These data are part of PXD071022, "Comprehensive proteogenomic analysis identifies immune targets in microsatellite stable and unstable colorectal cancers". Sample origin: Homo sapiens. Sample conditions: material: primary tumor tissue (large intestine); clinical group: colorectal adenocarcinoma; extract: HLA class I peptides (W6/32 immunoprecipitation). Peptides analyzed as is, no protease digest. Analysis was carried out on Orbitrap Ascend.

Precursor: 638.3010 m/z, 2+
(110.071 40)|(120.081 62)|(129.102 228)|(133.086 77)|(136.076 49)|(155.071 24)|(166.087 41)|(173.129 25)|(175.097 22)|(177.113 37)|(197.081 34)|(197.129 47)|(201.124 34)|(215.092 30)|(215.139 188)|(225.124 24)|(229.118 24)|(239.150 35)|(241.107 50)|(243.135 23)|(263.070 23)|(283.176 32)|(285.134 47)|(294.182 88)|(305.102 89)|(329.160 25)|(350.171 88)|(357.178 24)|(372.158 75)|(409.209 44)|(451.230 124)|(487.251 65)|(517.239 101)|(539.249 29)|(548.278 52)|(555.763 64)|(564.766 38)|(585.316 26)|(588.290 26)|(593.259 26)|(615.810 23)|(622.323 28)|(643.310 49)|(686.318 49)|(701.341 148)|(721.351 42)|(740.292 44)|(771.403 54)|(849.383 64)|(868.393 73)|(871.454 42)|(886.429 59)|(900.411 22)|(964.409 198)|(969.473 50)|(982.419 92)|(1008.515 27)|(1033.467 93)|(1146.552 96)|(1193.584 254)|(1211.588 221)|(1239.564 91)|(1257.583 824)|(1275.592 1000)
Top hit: EIM[Oxidation]DKAYDKF
Certainty: 99%
Molecular formula: C57H86N12O19S | Precursor mass error: +1.7 ppm | Share of listed intensity explained: 44% | Cleavages seen: 8 of 9 | Protein: Intermembrane lipid transfer protein VPS13C (VPS13C, Q709C8) | Protein positions: 740-749
Peaks accounted for: {"120.081": "F immonium", "136.076": "Y immonium", "166.087": "y1", "215.139": "a2", "225.124": "b2-H2O", "243.135": "b2", "294.182": "y2", "372.158": "b3-H2O", "409.209": "y3", "517.239": "y8++", "555.763": "b9++", "643.310": "y5", "686.318": "b6-H2O", "771.403": "y6", "849.383": "b7-H2O", "886.429": "y7", "964.409": "b8-H2O", "969.473": "y8-CH4SO", "982.419": "b8", "1033.467": "y8", "1146.552": "y9", "1275.592": "parent"}